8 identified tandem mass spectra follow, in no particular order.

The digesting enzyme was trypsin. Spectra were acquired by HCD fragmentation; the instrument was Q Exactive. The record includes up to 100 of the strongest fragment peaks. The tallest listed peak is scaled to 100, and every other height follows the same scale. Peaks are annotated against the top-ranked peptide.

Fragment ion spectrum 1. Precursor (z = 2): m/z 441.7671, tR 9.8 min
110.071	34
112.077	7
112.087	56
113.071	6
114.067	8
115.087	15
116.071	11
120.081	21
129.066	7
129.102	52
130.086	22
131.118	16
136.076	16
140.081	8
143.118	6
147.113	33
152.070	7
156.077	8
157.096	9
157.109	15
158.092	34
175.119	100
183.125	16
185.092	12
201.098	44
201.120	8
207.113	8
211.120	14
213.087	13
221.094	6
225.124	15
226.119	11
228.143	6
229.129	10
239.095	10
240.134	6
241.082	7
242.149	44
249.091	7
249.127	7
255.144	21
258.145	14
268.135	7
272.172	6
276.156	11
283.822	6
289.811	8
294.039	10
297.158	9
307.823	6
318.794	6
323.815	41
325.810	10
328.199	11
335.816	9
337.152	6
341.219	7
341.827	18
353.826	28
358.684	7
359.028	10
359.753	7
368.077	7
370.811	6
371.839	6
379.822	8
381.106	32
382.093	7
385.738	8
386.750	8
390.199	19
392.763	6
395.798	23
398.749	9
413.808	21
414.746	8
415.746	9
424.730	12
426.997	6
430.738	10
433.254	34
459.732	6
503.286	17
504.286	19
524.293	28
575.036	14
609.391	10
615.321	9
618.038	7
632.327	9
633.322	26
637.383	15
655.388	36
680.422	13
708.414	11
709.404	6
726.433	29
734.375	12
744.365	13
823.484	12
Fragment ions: 175.119 y1, 655.388 y6, 328.199 y6++, 726.433 y7, 228.143 b2, 524.293 b5, 637.383 b6, 708.414 b7, 157.109 y1-H2O, 158.092 y1-NH3, 229.129 y2-NH3, 709.404 y7-NH3, 211.120 b2-NH3, 680.422 a7, 433.254 precursor-NH3++, 297.158 internal APQ, 112.087 imm(R-NH3)
Possible sequences:
1) RAPQAIAR | high, 99%
Error: +0.1 ppm
Order not fixed by the main ion series: P3-A5

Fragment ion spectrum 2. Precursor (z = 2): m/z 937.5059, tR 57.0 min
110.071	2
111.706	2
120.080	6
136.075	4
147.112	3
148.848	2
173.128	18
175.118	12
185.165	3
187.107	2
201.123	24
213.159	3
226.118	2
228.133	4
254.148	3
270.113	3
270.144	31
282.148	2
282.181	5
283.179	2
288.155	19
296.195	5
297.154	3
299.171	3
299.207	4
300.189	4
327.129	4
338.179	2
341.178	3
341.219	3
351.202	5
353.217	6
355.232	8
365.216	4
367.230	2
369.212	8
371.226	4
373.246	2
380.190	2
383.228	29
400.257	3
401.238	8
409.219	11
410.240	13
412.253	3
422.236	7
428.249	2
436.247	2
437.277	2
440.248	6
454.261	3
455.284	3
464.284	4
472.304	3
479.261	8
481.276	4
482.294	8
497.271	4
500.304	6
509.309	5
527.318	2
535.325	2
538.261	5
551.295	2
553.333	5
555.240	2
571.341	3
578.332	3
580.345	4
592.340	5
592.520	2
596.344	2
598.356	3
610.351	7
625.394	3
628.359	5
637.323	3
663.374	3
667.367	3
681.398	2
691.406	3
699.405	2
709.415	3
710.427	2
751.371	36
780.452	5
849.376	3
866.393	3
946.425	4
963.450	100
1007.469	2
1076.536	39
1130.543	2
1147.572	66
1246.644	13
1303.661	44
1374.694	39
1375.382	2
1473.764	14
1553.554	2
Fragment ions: 175.118 y1, 338.179 y2, 409.219 y3, 538.261 y4, 637.323 y5, 751.371 y6, 866.393 y7, 963.450 y8, 1076.536 y9, 1147.572 y10, 1246.644 y11, 1303.661 y12, 1374.694 y13, 1473.764 y14, 201.123 b2, 288.155 b3, 401.238 b4, 500.304 b5, 571.341 b6, 628.359 b7, 849.376 y7-NH3, 946.425 y8-NH3, 1130.543 y10-NH3, 270.144 b3-H2O, 383.228 b4-H2O, 482.294 b5-H2O, 553.333 b6-H2O, 610.351 b7-H2O, 709.415 b8-H2O, 780.452 b9-H2O, 173.128 a2, 373.246 a4, 185.165 internal IV-CO, 213.159 internal IV, 228.133 internal VAG, 282.181 internal ALP, 299.171 internal AGVA, 300.189 internal SIV, 327.129 internal PDN, 341.219 internal IVAG, 371.226 internal SIVA, 555.240 internal PDNVE, 136.075 imm(Y)
Possible sequences:
1) SLSIVAGVALPDNVEAYR | high, 99%
Error: +1.5 ppm
Order not fixed by the main ion series: S1-L2

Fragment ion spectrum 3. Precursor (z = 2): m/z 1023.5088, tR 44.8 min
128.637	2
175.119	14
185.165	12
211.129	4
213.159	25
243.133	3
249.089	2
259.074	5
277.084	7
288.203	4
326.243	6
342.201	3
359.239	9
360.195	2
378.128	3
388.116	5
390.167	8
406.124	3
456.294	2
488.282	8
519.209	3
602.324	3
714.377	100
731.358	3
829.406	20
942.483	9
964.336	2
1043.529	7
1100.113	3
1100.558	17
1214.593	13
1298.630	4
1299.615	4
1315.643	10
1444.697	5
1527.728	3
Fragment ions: 175.119 y1, 288.203 y2, 359.239 y3, 488.282 y4, 714.377 y6, 829.406 y7, 942.483 y8, 1043.529 y9, 1100.558 y10, 1214.593 y11, 1315.643 y12, 1444.697 y13, 213.159 b2, 326.243 b3, 602.324 b5, 731.358 b6, 1298.630 y12-NH3, 1527.728 y14-CH4SO, 185.165 a2, 243.133 internal IE, 249.089 internal EM[Oxidation]-CO, 259.074 internal EM[Oxidation]-H2O, 277.084 internal EM[Oxidation], 342.201 internal VIE, 388.116 internal EM[Oxidation]E-H2O, 390.167 internal IEM[Oxidation], 406.124 internal EM[Oxidation]E, 519.209 internal IEM[Oxidation]E
Possible sequences:
1) LVIEM[Oxidation]ETNGTIDPEEAIR | high, 99%
Error: +2.1 ppm
Order not fixed by the main ion series: L1-V2, E4-M5, P13-E14

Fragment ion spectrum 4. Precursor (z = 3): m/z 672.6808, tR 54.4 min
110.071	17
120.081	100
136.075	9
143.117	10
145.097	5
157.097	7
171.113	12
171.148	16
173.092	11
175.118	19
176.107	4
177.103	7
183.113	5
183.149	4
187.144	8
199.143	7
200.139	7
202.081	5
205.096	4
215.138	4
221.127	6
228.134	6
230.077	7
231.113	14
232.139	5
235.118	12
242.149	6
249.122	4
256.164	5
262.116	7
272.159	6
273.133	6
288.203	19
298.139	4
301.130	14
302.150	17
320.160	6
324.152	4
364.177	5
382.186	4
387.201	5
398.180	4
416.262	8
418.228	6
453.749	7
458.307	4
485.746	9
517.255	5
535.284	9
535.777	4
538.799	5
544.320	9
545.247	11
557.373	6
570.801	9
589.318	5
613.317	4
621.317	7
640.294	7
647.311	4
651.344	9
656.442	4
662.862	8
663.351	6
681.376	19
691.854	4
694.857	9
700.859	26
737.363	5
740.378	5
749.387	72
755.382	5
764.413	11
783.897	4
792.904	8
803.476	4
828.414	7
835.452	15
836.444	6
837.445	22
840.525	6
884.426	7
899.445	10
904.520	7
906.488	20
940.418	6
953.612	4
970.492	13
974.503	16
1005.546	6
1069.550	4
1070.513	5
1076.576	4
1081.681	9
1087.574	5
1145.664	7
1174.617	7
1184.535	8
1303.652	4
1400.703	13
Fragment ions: 175.118 y1, 288.203 y2, 651.344 y5, 837.445 y7, 974.503 y8, 1174.617 y10, 1303.652 y11, 1400.703 y12, 700.859 y12++, 749.387 y13++, 792.904 y14++, 171.113 b2, 691.854 y12-H2O++, 740.378 y13-H2O++, 783.897 y14-H2O++, 143.117 a2, 177.103 internal GF-CO, 202.081 internal NS, 205.096 internal GF, 262.116 internal FN, 324.152 internal PPE, 110.071 imm(H), 120.081 imm(F)
Possible sequences:
1) LGFNSPPESLHSVFSELR | high, 99%
Error: +4.6 ppm
Order not fixed by the main ion series: L1-G2, F3-N4, S9-L10, S12-V13, F14-E16

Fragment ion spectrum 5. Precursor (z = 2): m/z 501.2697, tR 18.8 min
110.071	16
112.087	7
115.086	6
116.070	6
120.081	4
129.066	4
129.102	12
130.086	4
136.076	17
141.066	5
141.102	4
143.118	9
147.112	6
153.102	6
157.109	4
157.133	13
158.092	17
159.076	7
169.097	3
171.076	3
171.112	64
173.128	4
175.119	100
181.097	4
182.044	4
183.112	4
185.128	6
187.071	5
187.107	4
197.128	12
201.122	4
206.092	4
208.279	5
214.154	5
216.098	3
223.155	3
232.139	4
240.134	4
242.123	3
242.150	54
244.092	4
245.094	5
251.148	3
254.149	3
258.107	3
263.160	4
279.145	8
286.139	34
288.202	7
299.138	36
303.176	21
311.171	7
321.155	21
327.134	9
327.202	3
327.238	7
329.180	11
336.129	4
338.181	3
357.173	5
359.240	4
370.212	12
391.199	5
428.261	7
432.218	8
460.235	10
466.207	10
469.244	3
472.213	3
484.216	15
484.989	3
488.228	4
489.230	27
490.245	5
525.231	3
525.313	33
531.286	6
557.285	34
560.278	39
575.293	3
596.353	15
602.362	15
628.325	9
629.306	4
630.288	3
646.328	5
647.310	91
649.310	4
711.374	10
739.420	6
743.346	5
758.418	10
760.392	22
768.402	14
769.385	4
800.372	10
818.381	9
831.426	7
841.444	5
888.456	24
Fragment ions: 175.119 y1, 232.139 y2, 303.176 y3, 432.218 y4, 560.278 y6, 647.310 y7, 760.392 y8, 831.426 y9, 888.456 y10, 171.112 b2, 242.150 b3, 157.109 y1-H2O, 158.092 y1-NH3, 472.213 y5-NH3, 629.306 y7-H2O, 630.288 y7-NH3, 153.102 b2-H2O, 143.118 a2, 214.154 a3, 129.066 internal GA, 141.066 internal SA-H2O, 157.133 internal AL-CO, 159.076 internal SA, 173.128 internal LS-CO, 183.112 internal LS-H2O, 185.128 internal AL, 187.071 internal GE, 201.122 internal LS, 216.098 internal SAG, 258.107 internal AGE, 329.180 internal GALS, 112.087 imm(R-NH3)
Possible sequences:
1) LGALSAGEAGR | fairly high, 90%
Error: -5.3 ppm
Order not fixed by the main ion series: A6-G7

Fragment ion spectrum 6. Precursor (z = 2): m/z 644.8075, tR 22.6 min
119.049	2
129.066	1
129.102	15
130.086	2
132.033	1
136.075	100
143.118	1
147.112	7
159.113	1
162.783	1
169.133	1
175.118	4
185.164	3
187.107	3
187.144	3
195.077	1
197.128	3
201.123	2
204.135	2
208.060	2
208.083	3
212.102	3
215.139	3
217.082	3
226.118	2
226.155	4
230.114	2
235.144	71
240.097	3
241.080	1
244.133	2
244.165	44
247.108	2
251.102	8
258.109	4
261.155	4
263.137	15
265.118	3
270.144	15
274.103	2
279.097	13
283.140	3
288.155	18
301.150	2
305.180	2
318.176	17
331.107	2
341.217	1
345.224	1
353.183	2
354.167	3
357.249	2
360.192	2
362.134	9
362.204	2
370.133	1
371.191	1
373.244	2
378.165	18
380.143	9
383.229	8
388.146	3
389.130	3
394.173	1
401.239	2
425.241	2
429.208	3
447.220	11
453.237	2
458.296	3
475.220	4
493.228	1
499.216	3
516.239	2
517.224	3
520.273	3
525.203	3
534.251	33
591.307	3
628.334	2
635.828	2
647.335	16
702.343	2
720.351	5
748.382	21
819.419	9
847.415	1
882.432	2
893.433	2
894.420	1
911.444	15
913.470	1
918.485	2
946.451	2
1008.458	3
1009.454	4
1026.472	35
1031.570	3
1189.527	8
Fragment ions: 147.112 y1, 261.155 y2, 318.176 y3, 447.220 y4, 534.251 y5, 647.335 y6, 748.382 y7, 911.444 y8, 1026.472 y9, 1189.527 y10, 263.137 b2, 378.165 b3, 129.102 y1-H2O, 130.086 y1-NH3, 301.150 y3-NH3, 429.208 y4-H2O, 516.239 y5-H2O, 517.224 y5-NH3, 893.433 y8-H2O, 894.420 y8-NH3, 1008.458 y9-H2O, 1009.454 y9-NH3, 235.144 a2, 187.144 internal TI-CO, 197.128 internal TI-H2O, 201.123 internal IS, 215.139 internal TI, 217.082 internal SE, 247.108 internal YT-H2O, 251.102 internal YD-CO, 265.118 internal YT, 274.103 internal SEG, 279.097 internal YD, 362.134 internal DYT-H2O, 380.143 internal DYT, 388.146 internal SEGN, 493.228 internal DYTI, 136.075 imm(Y)
Possible sequences:
1) VYDYTISEGNK | high, 99%
Error: +1.7 ppm
Order not fixed by the main ion series: none

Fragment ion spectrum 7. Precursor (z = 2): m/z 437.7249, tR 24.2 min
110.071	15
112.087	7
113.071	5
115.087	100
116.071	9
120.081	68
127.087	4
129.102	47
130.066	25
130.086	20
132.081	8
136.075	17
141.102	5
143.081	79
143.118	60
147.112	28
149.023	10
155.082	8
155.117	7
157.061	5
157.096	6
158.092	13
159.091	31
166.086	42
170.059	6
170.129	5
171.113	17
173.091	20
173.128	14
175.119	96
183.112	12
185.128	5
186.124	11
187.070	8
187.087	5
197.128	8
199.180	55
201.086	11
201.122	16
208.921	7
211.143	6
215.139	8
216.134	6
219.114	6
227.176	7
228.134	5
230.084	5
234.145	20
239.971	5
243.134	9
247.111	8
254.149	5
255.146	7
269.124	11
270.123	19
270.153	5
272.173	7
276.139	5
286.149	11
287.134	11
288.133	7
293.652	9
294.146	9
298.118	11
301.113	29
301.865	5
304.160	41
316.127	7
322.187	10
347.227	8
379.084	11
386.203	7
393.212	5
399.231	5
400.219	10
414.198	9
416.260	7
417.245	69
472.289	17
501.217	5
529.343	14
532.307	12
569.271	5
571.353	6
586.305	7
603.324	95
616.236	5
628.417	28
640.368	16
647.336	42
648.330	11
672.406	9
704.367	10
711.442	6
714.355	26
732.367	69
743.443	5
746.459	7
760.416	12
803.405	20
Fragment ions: 175.119 y1, 304.160 y2, 417.245 y3, 603.324 y4, 732.367 y5, 803.405 y6, 143.081 b2, 158.092 y1-NH3, 286.149 y2-H2O, 287.134 y2-NH3, 399.231 y3-H2O, 400.219 y3-NH3, 293.652 y4-NH3++, 714.355 y5-H2O, 115.087 a2, 112.087 imm(R-NH3), 159.091 imm(W)
Possible sequences:
1) AAEWLER | high, 99%
Error: +0.9 ppm
Order not fixed by the main ion series: none

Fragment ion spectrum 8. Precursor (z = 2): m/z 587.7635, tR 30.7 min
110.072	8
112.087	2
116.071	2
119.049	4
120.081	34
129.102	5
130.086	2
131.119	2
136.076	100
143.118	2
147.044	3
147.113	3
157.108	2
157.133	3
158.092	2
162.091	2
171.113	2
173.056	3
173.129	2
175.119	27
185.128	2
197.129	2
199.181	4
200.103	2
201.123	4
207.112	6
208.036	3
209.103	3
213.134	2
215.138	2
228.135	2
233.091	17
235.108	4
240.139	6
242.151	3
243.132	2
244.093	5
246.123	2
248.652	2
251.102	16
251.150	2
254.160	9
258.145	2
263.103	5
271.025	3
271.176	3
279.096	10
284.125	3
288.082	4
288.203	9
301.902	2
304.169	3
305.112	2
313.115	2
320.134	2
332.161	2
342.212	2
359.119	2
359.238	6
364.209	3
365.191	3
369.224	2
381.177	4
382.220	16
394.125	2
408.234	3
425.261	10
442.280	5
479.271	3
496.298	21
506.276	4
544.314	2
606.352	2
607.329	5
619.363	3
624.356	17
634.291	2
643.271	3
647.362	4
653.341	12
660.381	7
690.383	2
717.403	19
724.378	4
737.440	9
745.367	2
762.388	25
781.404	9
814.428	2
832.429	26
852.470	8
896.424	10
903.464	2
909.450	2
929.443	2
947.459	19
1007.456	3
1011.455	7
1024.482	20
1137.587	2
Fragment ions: 175.119 y1, 288.203 y2, 359.238 y3, 506.276 y4, 653.341 y5, 724.378 y6, 781.404 y7, 896.424 y8, 1011.455 y9, 279.096 b2, 394.125 b3, 157.108 y1-H2O, 158.092 y1-NH3, 271.176 y2-NH3, 342.212 y3-NH3, 442.280 y4-CH4SO, 660.381 y6-CH4SO, 717.403 y7-CH4SO, 832.429 y8-CH4SO, 947.459 y9-CH4SO, 251.102 a2, 244.093 internal DGA, 288.082 internal DDG, 332.161 internal M[Oxidation]AI, 359.119 internal DDGA, 112.087 imm(R-NH3), 120.081 imm(F), 136.076 imm(Y)
Possible sequences:
1) YDDGAFM[Oxidation]AIR | high, 99%
Error: -0.0 ppm
Order not fixed by the main ion series: none